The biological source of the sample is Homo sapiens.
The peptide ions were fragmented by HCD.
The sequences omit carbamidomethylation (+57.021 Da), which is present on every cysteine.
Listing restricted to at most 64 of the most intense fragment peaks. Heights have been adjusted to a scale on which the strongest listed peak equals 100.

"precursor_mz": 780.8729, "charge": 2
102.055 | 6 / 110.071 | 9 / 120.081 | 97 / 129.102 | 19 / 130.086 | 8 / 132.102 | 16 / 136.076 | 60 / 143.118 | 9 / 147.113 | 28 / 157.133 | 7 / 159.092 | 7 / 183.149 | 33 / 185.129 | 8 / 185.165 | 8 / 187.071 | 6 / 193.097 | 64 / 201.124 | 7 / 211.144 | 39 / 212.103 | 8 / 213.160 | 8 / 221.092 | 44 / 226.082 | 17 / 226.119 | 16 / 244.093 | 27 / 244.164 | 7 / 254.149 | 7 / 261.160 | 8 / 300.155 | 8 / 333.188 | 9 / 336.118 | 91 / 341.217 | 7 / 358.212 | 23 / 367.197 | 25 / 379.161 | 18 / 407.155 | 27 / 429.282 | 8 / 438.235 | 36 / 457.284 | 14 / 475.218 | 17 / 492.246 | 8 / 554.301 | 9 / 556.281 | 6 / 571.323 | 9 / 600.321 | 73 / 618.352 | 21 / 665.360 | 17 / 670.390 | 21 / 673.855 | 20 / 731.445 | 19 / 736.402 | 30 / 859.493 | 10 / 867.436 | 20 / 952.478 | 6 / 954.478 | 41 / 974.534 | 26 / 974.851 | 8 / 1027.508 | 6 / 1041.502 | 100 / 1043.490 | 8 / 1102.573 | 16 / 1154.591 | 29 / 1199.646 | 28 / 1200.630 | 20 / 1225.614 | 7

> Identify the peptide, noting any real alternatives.
GYDALSSMANIAGYK
How sure: secure

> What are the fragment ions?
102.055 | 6 ? / 110.071 | 9 ? / 120.081 | 97 ? / 129.102 | 19 y1-H2O / 130.086 | 8 y1-NH3 / 132.102 | 16 ? / 136.076 | 60 immonium Y / 143.118 | 9 ? / 147.113 | 28 y1 / 157.133 | 7 int. AL-CO / 159.092 | 7 ? / 183.149 | 33 ? / 185.129 | 8 int. AL / 185.165 | 8 ? / 187.071 | 6 int. DA / 193.097 | 64 a2 / 201.124 | 7 int. LS / 211.144 | 39 ? / 212.103 | 8 ? / 213.160 | 8 ? / 221.092 | 44 b2 / 226.082 | 17 ? / 226.119 | 16 ? / 244.093 | 27 ? / 244.164 | 7 ? / 254.149 | 7 ? / 261.160 | 8 ? / 300.155 | 8 int. DAL / 333.188 | 9 ? / 336.118 | 91 b3 / 341.217 | 7 ? / 358.212 | 23 ? / 367.197 | 25 y3 / 379.161 | 18 a4 / 407.155 | 27 b4 / 429.282 | 8 ? / 438.235 | 36 y4 / 457.284 | 14 ? / 475.218 | 17 ? / 492.246 | 8 ? / 554.301 | 9 ? / 556.281 | 6 ? / 571.323 | 9 ? / 600.321 | 73 ? / 618.352 | 21 ? / 665.360 | 17 y6 / 670.390 | 21 ? / 673.855 | 20 ? / 731.445 | 19 ? / 736.402 | 30 y7 / 859.493 | 10 ? / 867.436 | 20 y8 / 952.478 | 6 ? / 954.478 | 41 y9 / 974.534 | 26 ? / 974.851 | 8 ? / 1027.508 | 6 ? / 1041.502 | 100 y10 / 1043.490 | 8 ? / 1102.573 | 16 ? / 1154.591 | 29 y11 / 1199.646 | 28 ? / 1200.630 | 20 ? / 1225.614 | 7 y12

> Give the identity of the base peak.
The identity of the m/z 1041.502 peak is y10: the last 10 residues (SSMANIAGYK), charge 1+.

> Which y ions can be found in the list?
y1, y3, y4, y6, y7, y8, y9, y10, y11 and y12.

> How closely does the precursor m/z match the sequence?
The computed m/z is 780.8718; the error is therefore +1.4 ppm.